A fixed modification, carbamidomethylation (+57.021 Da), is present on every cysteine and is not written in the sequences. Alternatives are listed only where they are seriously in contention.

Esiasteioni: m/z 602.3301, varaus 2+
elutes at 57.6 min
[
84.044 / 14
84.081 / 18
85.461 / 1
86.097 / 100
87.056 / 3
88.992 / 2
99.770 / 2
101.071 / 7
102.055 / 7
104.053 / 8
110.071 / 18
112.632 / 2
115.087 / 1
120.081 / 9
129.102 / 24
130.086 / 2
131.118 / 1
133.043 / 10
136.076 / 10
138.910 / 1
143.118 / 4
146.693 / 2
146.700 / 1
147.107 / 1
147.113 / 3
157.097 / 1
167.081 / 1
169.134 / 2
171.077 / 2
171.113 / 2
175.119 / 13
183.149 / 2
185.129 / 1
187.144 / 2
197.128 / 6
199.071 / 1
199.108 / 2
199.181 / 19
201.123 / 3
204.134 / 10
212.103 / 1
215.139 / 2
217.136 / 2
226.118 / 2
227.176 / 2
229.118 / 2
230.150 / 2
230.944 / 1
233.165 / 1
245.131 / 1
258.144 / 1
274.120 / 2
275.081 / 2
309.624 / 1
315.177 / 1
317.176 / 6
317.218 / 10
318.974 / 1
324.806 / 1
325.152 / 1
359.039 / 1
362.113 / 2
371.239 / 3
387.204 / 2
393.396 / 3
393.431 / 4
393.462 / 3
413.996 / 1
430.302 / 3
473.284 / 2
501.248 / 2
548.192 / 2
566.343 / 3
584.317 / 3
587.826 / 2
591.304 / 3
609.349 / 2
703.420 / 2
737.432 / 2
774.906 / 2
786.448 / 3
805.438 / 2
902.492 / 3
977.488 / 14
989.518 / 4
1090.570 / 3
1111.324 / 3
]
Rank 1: LLCNSWILGK
ID confidence: secure
Molecular formula: C55H90N14O14S; Precursor error: -2.1 ppm; Backbone bonds with an ion: 8 of 9; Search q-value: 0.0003; Source protein: Gamma-tubulin complex component (A0A5K4FDB7); Protein's organism: Schistosoma mansoni; Stretches of unproven order: S5-W6
Fragment annotation: 147.11 [y1], 204.13 [y2], 317.22 [y3], 430.30 [y4], 703.42 [y6], 977.49 [y8], 1090.57 [y9], 227.18 [b2], 387.20 [b3], 501.25 [b4], 129.10 [y1-H2O], 130.09 [y1-NH3], 199.18 [a2], 362.11 [internal CNS], 548.19 [internal CNSW], 84.08 [imm(K-NH3)], 86.10 [imm(L/I)], 87.06 [imm(N)], 133.04 [imm(C(cam))]
Probable second peptide in the scan: ITSPTLMVWR (2+), giving 175.12 [y1], 215.14 [b2], 591.30 [y4], 805.44 [y6], 902.49 [y7], 989.52 [y8]

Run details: The sample under study is from Schistosoma mansoni. Sample conditions: material: esophageal fragment; time: adult, 45 days after mouse infection. Protease: trypsin.